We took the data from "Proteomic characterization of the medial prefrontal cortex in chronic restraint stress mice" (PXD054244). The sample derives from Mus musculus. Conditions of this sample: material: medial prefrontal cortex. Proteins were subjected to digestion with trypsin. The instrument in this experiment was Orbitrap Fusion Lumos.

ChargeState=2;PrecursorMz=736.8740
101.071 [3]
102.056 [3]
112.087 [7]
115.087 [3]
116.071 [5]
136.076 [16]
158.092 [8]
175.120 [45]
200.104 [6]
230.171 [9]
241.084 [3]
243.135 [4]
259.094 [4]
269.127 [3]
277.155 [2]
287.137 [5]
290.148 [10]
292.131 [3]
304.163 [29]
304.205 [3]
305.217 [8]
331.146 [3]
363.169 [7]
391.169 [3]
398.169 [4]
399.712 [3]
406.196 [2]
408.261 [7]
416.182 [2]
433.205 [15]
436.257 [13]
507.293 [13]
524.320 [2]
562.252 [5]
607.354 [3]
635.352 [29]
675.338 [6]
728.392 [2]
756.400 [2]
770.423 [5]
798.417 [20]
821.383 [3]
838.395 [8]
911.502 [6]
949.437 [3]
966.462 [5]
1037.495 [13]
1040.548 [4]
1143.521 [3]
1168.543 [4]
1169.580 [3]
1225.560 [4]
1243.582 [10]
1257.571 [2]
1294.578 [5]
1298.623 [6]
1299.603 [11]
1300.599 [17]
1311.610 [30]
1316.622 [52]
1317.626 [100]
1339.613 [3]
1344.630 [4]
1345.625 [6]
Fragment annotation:
175.120,y1 +R
304.163,y2 +E
433.205,y3 +E
562.252,y4 +E
675.338,y5 +L
838.395,y6 +Y
966.462,y7 +Q
1037.495,y8 +A
436.257,b1 +[TMTpro]-M
507.293,b2 +A
635.352,b3 +Q
798.417,b4 +Y
911.502,b5 +L
1040.548,b6 +E
1169.580,b7 +E
1298.623,b8 +E
158.092,y1-NH3
287.137,y2-NH3
416.182,y3-NH3
949.437,y7-NH3
408.261,a1
607.354,a3
770.423,a4
200.104,internal-AQ
241.084,internal-EE-H2O
243.135,internal-LE
259.094,internal-EE
277.155,internal-YL
292.131,internal-QY
363.169,internal-AQY
406.196,internal-YLE
101.071,Imm-Q
102.056,Imm-E
112.087,Imm-R-NH3
136.076,Imm-Y
305.217,intact tag
Call: [TMTpro]-MAQYLEEER
How sure: confident, 99%
Modifications: a TMTpro tag on the N-terminus; Molecular formula: C57[13C]7H102N14[15N]2O21S; Precursor mass error: +2.2 ppm; Backbone bonds with an ion: 8 of 8; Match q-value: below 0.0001; Source protein: Coiled-coil domain-containing protein 6 (Ccdc6, D3YZP9); Residues: 280-288; Species: Mus musculus; Neutral mass: 1471.733 Da